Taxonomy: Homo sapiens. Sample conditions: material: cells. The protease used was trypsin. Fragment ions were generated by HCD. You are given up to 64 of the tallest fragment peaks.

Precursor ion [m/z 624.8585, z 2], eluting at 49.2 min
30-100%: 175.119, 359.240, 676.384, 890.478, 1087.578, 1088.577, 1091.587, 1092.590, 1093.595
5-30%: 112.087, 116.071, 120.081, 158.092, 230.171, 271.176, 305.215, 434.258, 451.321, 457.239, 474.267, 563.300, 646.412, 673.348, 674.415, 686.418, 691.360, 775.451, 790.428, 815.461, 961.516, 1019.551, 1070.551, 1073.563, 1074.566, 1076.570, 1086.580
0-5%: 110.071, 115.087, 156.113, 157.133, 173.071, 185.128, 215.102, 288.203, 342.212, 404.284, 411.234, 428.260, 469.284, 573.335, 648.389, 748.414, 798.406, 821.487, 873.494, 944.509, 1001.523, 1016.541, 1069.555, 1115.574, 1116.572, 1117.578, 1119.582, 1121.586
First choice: (+304.21)-EELVDALR (confidence 99%)
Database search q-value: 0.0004; From protein: Mitochondrial mRNA pseudouridine synthase RPUSD3 (RPUSD3, Q6P087); Order not shown by the fragments: none
Peaks accounted for: 175.119: y1; 288.203: y2; 359.240: y3; 474.267: y4; 573.335: y5; 686.418: y6; 815.461: y7; 434.258: b1; 563.300: b2; 676.384: b3; 775.451: b4; 890.478: b5; 961.516: b6; 158.092: y1-NH3; 271.176: y2-NH3; 342.212: y3-NH3; 457.239: y4-NH3; 648.389: a3; 112.087: Imm-R-NH3; 305.215: whole tag